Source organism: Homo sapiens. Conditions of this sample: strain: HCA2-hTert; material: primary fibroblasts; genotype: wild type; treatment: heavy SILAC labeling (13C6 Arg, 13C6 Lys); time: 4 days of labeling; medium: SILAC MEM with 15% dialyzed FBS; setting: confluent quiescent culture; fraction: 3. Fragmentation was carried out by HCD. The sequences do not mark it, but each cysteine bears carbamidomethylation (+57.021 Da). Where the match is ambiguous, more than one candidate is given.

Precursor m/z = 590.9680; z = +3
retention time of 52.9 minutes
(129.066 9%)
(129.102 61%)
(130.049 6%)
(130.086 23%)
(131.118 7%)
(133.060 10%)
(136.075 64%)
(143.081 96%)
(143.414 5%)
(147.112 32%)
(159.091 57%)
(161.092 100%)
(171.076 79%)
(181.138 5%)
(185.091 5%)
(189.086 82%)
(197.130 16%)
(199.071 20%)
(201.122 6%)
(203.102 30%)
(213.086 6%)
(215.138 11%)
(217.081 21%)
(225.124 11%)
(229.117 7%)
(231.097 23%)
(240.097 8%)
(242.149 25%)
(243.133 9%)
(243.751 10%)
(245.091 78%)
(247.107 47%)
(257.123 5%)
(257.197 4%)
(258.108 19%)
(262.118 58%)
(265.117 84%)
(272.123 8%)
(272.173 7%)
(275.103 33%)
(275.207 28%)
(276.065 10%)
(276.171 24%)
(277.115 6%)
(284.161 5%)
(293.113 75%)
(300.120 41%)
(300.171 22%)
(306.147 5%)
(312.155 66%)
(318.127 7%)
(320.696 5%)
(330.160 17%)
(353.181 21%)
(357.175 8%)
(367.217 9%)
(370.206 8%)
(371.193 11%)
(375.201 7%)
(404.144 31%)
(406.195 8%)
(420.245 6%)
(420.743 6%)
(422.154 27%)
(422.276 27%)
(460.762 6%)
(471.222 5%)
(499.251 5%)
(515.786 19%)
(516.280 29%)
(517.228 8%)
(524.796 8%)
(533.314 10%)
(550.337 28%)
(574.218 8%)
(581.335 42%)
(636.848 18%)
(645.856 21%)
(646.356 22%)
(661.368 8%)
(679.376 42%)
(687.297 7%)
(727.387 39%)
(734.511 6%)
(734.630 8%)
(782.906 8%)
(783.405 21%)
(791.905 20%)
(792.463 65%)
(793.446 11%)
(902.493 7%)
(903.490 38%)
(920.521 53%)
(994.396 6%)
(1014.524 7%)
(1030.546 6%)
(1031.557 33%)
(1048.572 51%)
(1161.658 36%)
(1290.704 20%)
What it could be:
#1 STEYELQQLEQFKK | 0.99
Modifications: none
Precursor mass error: -0.8 ppm
Cleavages seen: 12 of 13
Source protein: Aminopeptidase N (ANPEP, P15144)
Observed mass: 1769.882 Da
Matched peaks:
129.102,y(1)-H2O
130.086,y(1)-NH3
136.075,Y immonium
147.112,y(1)
161.092,a(2)
171.076,b(2)-H2O
189.086,b(2)
203.102,internal TE-CO
213.086,internal TE-H2O
215.138,internal EL-CO
225.124,internal EL-H2O
231.097,internal TE
240.097,internal EQ-H2O
242.149,internal LQ
243.133,internal EL
257.123,internal QQ
257.197,y(2)-H2O
258.108,internal EQ
265.117,internal EY-CO
275.103,internal EY-H2O
275.207,y(2)
276.171,internal FK
293.113,internal EY
300.120,b(3)-H2O
318.127,b(3)
353.181,internal ELQ-H2O
370.206,internal LQQ
371.193,internal ELQ
404.144,internal EYE-H2O
406.195,internal YEL
422.154,internal EYE
422.276,y(3)
460.762,y(7) 2+
499.251,internal ELQQ
515.786,y(8)-H2O 2+
516.280,y(8)-NH3 2+
524.796,y(8) 2+
550.337,y(4)
581.335,y(9) 2+
636.848,y(10)-H2O 2+
645.856,y(10) 2+
646.356,y(10) 2+ iso1
661.368,y(5)-H2O
679.376,y(5)
727.387,y(11) 2+
782.906,y(12)-H2O 2+
791.905,y(12) 2+
792.463,y(6)
903.490,y(7)-NH3
920.521,y(7)
1031.557,y(8)-NH3
1048.572,y(8)
1161.658,y(9)
1290.704,y(10)